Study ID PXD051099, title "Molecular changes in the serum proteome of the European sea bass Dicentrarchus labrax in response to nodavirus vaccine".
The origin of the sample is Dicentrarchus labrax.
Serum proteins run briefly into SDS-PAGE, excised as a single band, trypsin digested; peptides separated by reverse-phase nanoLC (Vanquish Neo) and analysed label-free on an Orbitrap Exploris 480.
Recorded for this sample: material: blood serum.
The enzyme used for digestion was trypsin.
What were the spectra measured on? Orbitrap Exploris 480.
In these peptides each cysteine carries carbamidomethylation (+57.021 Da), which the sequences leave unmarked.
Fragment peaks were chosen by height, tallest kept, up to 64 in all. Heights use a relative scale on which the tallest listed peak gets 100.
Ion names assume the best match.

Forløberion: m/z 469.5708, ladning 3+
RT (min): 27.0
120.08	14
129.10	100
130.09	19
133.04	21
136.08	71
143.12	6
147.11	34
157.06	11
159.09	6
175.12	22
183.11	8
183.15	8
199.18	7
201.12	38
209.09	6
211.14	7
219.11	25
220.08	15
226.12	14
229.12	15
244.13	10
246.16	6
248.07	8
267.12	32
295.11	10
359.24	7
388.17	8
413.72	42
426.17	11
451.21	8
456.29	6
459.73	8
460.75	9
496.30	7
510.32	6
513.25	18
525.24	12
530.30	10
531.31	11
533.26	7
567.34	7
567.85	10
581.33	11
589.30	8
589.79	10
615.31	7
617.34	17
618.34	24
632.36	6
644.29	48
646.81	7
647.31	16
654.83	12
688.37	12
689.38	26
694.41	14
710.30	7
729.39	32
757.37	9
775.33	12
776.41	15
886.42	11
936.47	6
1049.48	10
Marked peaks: imm. F 120.08; y1-H2O 129.10; y1-NH3 130.09; y1 147.11; a2 201.12; b2 229.12; y7-H2O²⁺ 459.73; y8²⁺ 533.26; y9²⁺ 589.79; y10-CH4SO²⁺ 615.31; y10²⁺ 647.31; y7 936.47
Matches:
  IDIETEKHM(ox)FK	99%
PTMs: oxidation on M9
Molecular formula: C62H99N15O20S
Precursor mass error: -0.4 ppm
Matched intensity: 27%
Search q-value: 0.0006
From protein: Complement component C7 (c7a, A0A8C4FDD5)
Protein's organism: Dicentrarchus labrax
Neutral mass: 1405.691 Da
Order not fixed by the main ion series: T5-F10